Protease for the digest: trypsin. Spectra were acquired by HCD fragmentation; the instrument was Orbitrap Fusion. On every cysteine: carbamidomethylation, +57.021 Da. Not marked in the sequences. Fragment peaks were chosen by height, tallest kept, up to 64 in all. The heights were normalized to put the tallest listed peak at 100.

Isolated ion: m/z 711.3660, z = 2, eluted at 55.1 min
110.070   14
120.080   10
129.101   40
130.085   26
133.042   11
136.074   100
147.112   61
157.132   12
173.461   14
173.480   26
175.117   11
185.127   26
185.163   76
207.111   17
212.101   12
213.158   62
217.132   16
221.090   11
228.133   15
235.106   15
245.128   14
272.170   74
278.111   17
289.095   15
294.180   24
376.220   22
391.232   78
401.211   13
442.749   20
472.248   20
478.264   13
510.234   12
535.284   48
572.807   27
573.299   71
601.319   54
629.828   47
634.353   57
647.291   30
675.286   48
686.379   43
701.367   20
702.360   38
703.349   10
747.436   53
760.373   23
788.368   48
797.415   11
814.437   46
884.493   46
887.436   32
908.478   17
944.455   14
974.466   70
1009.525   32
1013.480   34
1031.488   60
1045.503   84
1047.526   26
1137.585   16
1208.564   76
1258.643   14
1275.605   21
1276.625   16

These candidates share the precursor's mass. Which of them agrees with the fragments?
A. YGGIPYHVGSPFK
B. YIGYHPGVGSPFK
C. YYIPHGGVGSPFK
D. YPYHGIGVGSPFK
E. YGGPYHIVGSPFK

Chosen: E (YGGPYHIVGSPFK).

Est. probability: 0.99
Assigned peaks: immonium Y 136.074 | y3 391.232 | y1 147.112 | b10 1031.488 | y6 634.353 | y11++ 601.319 | y7 747.436 | b7 788.368 | y5 535.284 | b6 675.286 | y12++ 629.828 | y8 884.493 | y1-H2O 129.101 | precursor-H2O++ 702.360 | b10-H2O 1013.480 | b8 887.436 | a6 647.291 | y10++ 572.807 | y1-NH3 130.085 | y2 294.180 | a7 760.373 | b12 1275.605 | y8++ 442.749 | b3 278.111 | int. PF-CO 217.132 | immonium H 110.070 | int. PF 245.128 | b9 944.455 | y12 1258.643 | y4 478.264 | int. GGP 212.101 | b2 221.090 | immonium F 120.080
Further peaks fit a co-eluting peptide: VLYACQLTAEPR, 2+, precursor 710.87. Ions: y1 175.117 | b2 213.158 | y2 272.170 | b3 376.220 | y3 401.211 | y4 472.248 | y5 573.299 | y6 686.379 | y7 814.437 | y8 974.466 | y9 1045.503 | y10 1208.564